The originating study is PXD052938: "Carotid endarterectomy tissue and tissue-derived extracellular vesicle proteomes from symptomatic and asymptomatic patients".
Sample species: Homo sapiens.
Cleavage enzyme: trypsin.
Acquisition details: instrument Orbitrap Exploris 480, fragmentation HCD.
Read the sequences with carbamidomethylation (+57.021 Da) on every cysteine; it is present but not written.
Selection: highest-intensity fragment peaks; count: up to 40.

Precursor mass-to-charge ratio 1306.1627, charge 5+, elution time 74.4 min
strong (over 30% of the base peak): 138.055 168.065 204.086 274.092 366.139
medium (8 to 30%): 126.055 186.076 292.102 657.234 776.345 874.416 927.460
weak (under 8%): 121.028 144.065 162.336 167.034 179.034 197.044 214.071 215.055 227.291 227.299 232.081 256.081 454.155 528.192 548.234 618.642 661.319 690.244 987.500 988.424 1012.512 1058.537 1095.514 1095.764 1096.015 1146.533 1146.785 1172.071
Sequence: no reliable match